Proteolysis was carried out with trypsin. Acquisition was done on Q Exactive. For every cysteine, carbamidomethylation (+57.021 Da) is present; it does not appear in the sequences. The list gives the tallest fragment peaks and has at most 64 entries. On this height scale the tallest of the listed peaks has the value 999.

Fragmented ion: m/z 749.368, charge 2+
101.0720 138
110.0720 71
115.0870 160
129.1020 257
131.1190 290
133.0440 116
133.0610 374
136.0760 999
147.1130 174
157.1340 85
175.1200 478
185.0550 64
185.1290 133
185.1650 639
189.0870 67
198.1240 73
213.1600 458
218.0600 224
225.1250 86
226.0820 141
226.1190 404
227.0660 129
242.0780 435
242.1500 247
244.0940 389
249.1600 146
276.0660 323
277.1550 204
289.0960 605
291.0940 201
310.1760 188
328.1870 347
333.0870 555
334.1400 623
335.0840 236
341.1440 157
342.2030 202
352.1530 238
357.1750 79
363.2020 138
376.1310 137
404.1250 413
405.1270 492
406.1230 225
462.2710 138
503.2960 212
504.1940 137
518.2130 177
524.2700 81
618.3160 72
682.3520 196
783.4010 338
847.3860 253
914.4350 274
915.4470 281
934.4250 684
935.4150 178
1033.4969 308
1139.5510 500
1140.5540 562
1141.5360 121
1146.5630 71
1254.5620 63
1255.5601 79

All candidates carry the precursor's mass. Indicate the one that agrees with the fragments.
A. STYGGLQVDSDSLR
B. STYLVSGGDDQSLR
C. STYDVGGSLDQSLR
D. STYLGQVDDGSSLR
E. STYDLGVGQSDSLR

Candidate B, STYLVSGGDDQSLR. Number of matched b and y ions: 4 for A, 9 for B, 6 for C, 6 for D and 4 for E.

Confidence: fairly high
Identified fragments:
ion	m/z
immonium Q	101.0720
immonium Y	136.0760
y1	175.1200
b2	189.0870
b3-H2O	334.1400
b3	352.1530
y4	503.2960
y5	618.3160
y8	847.3860
y9	934.4250
y10	1033.4969
y11	1146.5630